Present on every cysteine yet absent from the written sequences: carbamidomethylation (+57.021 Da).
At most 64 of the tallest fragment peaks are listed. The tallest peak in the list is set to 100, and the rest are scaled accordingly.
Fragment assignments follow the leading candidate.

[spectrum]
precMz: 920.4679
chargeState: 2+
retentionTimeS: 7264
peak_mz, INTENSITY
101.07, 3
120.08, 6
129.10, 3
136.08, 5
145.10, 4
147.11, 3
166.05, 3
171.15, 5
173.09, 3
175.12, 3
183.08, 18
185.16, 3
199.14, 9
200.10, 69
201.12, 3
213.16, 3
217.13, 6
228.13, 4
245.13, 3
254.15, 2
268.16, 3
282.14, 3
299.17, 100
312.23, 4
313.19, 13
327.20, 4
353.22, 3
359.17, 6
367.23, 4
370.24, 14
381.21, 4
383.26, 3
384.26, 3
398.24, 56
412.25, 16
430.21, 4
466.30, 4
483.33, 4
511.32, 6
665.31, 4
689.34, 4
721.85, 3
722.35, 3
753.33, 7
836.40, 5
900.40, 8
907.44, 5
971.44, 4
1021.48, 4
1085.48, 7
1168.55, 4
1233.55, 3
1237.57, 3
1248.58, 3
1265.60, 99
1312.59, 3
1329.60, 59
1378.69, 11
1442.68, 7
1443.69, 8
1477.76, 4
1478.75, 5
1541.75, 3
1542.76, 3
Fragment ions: 175.12 is y1 +R, 753.33 is y7, 900.40 is y8 +F, 971.44 is y9 +A, 1085.48 is y10 +N, 1329.60 is y12 +PF, 665.31 is y12^2, 1442.68 is y13 +I, 721.85 is y13^2, 1541.75 is y14 +V, 200.10 is b2 +AQ, 299.17 is b3 +V, 398.24 is b4 +V, 511.32 is b5 +I, 689.34 is y7-64, 836.40 is y8-64, 907.44 is y9-64, 1021.48 is y10-64, 1168.55 is y11-64, 1265.60 is y12-64, 1378.69 is y13-64, 1477.76 is y14-64, 183.08 is b2-17, 282.14 is b3-17, 381.21 is b4-17, 370.24 is a4, 483.33 is a5, 171.15 is int. VV-28, 185.16 is int. VI-28, 199.14 is int. VV, 213.16 is int. VI, 217.13 is int. PF-28, 228.13 is int. QV, 245.13 is int. PF, 312.23 is int. VVI, 327.20 is int. QVV, 359.17 is int. PFN, 430.21 is int. PFNA, 101.07 is imm. Q, 120.08 is imm. F, 722.35 is y13^2+i, 1443.69 is y13+i, 1478.75 is y14-64+i, 1542.76 is y14+i
Peptide: AQVVIPFNAFGTMAM[Oxidation]AR, probability 0.50 / AQVVIPFNAFGTM[Oxidation]AMAR, probability 0.50
Neutral mass: 1838.921 Da

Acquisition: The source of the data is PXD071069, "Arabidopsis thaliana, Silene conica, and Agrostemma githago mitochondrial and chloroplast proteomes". Cleaved with trypsin. Fragment spectra were generated by HCD and measured on Q Exactive HF.